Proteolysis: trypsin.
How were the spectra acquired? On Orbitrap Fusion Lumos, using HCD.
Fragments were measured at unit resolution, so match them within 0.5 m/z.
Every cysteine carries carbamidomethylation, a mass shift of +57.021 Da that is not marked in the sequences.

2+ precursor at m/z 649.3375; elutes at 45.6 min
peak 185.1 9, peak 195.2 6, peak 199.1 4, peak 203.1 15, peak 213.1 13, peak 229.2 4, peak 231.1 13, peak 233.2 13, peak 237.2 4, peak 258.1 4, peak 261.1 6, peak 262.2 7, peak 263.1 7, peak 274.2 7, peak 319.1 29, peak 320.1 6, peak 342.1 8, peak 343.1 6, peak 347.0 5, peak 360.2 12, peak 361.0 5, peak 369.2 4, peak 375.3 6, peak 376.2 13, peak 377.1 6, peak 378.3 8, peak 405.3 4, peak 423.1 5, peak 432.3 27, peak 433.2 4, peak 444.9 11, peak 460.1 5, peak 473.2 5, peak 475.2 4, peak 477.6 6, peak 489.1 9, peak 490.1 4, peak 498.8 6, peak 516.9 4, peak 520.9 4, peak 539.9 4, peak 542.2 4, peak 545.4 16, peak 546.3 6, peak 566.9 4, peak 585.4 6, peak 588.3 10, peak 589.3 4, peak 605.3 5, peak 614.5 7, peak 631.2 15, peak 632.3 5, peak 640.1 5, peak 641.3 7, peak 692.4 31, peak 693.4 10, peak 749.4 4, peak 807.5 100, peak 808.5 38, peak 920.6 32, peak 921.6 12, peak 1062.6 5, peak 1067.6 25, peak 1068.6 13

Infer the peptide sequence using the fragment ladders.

The neutral mass of the precursor (m/z 649.3375, 2+) is 1296.660 Da.

y ladder as read from the C-terminus, with water plus a proton (19.018) as the base:
y2 262.2: +243.2 = a gap that could be D + K/Q, or E + N, or G + W, or R + S
y3 319.1: +56.9 = G
y4 432.3: +113.2 = L/I
y5 545.4: +113.1 = L/I
y6 692.4: +147.0 = F
y7 807.5: +115.1 = D
y8 920.6: +113.1 = L/I
y9 1067.6: +147.0 = F
Last y -> MH+ (whole peptide): 230.1 = a gap that could be D + D, or E + T, or M + V

Beginning at a proton (1.007), read the b ions from the N-terminus:
b2 231.1: +230.1 = a gap that could be D + D, or E + T, or M + V
b3 378.3: +147.2 = F

Together the steps give <gap 230.1>FLDFLLG<gap 243.2>, with each open stretch written as its mass. I and L are not distinguished.

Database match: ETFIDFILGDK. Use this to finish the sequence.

ET weighs 230.090, for the gap of 230.1.
DK weighs 243.122, for the gap of 243.2.
Calculated mass 1296.660 Da; observed 1296.660 Da.

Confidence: confident
Peak annotations:
203.1 a2
213.1 b2-H2O
231.1 b2
262.2 y2
319.1 y3
360.2 b3-H2O
378.3 b3
432.3 y4
433.2 y4 iso1
545.4 y5
546.3 y5 iso1
588.3 b5-H2O
589.3 b5-H2O iso1
692.4 y6
693.4 y6 iso1
807.5 y7
808.5 y7 iso1
920.6 y8
921.6 y8 iso1
1067.6 y9
1068.6 y9 iso1